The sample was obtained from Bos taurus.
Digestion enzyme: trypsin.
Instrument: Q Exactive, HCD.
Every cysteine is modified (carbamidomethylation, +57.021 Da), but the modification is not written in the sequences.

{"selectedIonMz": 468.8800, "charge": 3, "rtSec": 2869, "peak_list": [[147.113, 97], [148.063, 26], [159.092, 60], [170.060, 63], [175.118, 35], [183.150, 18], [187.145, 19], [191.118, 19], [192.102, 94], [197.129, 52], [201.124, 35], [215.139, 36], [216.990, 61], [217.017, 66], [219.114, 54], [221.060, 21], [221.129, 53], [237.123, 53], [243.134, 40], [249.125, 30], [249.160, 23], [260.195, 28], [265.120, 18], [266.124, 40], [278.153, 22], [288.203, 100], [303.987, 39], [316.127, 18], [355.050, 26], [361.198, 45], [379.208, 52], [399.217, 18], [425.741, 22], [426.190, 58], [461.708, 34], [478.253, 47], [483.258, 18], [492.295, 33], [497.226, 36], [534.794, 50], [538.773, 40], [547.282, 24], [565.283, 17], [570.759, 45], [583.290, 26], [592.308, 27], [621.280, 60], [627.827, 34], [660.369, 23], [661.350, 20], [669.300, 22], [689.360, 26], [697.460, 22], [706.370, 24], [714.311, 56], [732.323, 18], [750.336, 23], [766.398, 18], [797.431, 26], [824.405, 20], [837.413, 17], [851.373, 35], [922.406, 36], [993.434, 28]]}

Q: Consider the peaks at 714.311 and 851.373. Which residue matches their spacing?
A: The gap comes to 137.062. The residue that fits is histidine (H), residue mass 137.059.

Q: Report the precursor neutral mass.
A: Subtract 1.00728 from the m/z and multiply the result by 3: 1403.618 Da.

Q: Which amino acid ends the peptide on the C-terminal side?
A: Lysine, written K.

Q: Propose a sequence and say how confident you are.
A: YTFAAHMDGTYK (99%)

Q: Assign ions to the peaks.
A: y1 at 147.113, a2 at 237.123, b2 at 265.120, y7^2 at 426.190, y8^2 at 461.708, y9^2 at 497.226, y10^2 at 570.759, y11^2 at 621.280, y6 at 714.311, y7 at 851.373, y8 at 922.406, y9 at 993.434

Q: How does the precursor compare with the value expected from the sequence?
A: From the calculated m/z, 468.8799, an error of +0.1 ppm follows.

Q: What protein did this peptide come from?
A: RNP24 (TMED2, C3V9V7), residues 80 to 91 (other genes whose proteins hold it: 1).

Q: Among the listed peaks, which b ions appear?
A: b2.